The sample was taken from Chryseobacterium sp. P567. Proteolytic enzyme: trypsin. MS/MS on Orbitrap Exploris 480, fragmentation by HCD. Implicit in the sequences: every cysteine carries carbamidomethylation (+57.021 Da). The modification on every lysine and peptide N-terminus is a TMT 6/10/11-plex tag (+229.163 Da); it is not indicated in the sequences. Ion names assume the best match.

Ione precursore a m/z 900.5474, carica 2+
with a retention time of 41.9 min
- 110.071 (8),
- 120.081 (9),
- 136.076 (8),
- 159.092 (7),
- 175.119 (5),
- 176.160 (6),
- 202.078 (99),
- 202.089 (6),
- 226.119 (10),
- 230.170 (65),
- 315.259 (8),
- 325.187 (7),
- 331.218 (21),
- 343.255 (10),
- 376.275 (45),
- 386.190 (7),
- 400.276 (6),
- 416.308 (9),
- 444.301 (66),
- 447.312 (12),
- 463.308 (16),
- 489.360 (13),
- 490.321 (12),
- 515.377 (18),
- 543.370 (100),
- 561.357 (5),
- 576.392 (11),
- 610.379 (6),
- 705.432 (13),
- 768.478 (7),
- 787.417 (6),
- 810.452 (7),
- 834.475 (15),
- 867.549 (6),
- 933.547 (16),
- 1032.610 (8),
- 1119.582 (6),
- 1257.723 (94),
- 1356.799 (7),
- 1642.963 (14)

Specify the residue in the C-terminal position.
K = lysine.

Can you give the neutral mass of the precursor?
1799.080 Da; that is (m/z − 1.00728) times 2.

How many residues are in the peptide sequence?
A total of 12 residues.

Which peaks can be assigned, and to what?
226.119 int(PQ)
230.170 whole tag
325.187 int(VPQ)
331.218 b1
376.275 y1
416.308 a2
444.301 b2
463.308 y2
515.377 a3
543.370 b3
576.392 y3
705.432 y4
768.478 b5
834.475 y5
867.549 b6
933.547 y6
1032.610 y7
1257.723 y9
1356.799 y10

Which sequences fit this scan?
1. TLVPQVVEELSK (0.99)

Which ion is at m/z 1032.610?
m/z 1032.610 represents y7, namely the last 7 residues (VVEELSK), charge 1+.